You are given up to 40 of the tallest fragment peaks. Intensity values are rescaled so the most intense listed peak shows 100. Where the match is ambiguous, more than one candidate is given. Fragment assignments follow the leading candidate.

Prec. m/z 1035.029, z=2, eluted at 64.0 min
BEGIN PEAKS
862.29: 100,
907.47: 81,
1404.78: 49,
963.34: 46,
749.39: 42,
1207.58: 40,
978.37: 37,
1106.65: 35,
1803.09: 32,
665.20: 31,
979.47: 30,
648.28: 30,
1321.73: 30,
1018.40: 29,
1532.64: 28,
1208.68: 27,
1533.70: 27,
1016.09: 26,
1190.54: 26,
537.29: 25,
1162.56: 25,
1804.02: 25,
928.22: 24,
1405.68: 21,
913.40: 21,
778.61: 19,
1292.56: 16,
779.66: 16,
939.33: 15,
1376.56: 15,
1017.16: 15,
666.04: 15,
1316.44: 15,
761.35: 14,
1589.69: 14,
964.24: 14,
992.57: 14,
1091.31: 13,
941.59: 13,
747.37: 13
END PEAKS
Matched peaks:
y5: 537.29
y6-NH3: 648.28
y6: 665.20
y6 iso1: 666.04
b6: 749.39
y7-NH3: 761.35
y7: 778.61
b7: 862.29
y8: 907.47
y16++: 928.22
b8: 963.34
b8 iso1: 964.24
y9: 978.37
b9: 1091.31
y10: 1106.65
b10: 1162.56
y11-NH3: 1190.54
y11: 1207.58
y11 iso1: 1208.68
b12: 1404.78
b12 iso1: 1405.68
b13: 1532.64
b13 iso1: 1533.70
b14: 1589.69
b16: 1803.09
b16 iso1: 1804.02
ID: DVYEELLTQAEIQGNVNK[+6.0201]
Confidence: almost certain
Also possible: -
Bonds covered: 11 of 17
Precursor neutral mass: 2068.043 Da
Residues whose order the peaks leave open: D1-V2, Y3-L6, N15-V16, N17-K18

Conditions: Sample source (organism): Mus musculus. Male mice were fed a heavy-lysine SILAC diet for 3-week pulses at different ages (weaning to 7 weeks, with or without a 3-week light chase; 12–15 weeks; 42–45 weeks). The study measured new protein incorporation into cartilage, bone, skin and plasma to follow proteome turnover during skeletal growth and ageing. Protease used: trypsin. Fragmented by CID. Low-resolution MS/MS; allow 0.5 m/z on fragment masses.